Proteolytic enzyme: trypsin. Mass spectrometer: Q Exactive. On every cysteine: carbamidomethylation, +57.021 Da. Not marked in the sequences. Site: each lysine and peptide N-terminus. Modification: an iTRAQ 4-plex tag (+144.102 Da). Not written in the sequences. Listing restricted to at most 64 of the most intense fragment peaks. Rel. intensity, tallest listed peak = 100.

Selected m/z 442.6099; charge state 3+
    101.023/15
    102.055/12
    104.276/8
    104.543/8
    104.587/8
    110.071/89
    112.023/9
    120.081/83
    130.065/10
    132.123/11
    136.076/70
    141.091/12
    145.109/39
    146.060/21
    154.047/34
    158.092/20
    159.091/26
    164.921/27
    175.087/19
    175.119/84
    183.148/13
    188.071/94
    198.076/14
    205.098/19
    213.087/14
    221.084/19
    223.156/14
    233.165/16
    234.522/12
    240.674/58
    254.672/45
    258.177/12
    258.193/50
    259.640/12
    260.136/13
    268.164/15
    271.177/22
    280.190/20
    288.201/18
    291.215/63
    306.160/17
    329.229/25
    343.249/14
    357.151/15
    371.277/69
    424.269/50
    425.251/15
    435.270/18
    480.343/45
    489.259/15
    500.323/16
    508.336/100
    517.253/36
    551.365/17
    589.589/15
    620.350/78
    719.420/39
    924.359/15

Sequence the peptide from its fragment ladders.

The precursor appears at m/z 442.6099 with charge 3+; its neutral mass is 1324.808 Da.

Take water plus a proton (19.018) as the start and read the y series from the C-terminus:
y1 175.119: +156.101 = R
y2 288.201: +113.082 = L/I
y3 435.270: +147.069 = F
y5 620.350: +185.080 = a gap, perhaps A + N, or G + Q
y6 719.420: +99.070 = V
Interval from the last y ion to the full peptide (MH+): 606.40 = a gap that this step does not resolve

Here is the b series, read from the N-terminus and starting from a proton (1.007):
b1 258.193: +257.186 = L/I with the terminal +144.10
b2 371.277: +113.084 = L/I
b3 508.336: +137.059 = H

Between the cleavages of b 508.336 and y 719.420, by the precursor mass: 99.07 = V

Result: LLHVV[185.080]FLR, incomplete where a mass is shown. L = Leu or Ile.

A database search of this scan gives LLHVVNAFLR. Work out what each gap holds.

NA weighs 185.080, for the gap of 185.080.
Its calculated mass is 1324.810 Da, and the precursor gives 1324.808.

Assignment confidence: confident, 99%
Interpreted peaks:
Imm-H	110.071
Imm-F	120.081
whole tag	145.109
y1-NH3	158.092
y1	175.119
b3²⁺	254.672
b1	258.193
y2-NH3	271.177
y2	288.201
b2	371.277
y3	435.270
a3	480.343
b3	508.336
y5	620.350
y6	719.420